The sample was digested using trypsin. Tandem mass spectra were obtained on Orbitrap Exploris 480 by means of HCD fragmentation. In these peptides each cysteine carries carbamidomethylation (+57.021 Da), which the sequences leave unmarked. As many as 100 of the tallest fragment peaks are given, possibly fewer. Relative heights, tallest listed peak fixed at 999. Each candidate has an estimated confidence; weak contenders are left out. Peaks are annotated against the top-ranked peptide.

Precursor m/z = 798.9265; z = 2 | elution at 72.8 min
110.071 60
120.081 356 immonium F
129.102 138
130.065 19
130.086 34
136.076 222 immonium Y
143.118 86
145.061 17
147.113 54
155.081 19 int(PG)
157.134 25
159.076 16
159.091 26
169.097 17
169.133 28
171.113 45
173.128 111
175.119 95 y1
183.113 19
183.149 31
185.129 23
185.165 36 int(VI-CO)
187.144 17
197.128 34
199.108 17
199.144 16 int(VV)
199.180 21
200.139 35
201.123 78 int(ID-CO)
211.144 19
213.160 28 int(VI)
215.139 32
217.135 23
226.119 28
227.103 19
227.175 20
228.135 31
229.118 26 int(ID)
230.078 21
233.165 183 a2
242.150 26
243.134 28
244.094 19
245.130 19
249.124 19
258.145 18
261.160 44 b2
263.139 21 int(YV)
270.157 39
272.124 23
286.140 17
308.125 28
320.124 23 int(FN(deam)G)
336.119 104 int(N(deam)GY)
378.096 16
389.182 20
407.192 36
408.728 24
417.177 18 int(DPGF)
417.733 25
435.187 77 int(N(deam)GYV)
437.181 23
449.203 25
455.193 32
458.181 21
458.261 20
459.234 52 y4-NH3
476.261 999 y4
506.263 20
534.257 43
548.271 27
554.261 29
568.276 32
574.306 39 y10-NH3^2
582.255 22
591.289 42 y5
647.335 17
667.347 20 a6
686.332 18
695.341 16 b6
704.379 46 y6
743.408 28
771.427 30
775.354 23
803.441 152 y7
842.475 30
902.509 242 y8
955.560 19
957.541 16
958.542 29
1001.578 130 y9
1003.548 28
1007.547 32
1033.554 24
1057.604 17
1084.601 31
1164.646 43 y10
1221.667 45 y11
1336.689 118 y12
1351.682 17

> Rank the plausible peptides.
LFN(deam)GYVVVIDPGFR, 0.99

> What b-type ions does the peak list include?
b2 and b6.

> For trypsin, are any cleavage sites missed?
The peptide contains none.

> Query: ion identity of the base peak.
m/z 476.261 represents y4, namely the last 4 residues (PGFR), charge 1+.

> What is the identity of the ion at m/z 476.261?
Ion: y4. m/z: 476.261. Corresponds to the last 4 residues (PGFR), charge 1+.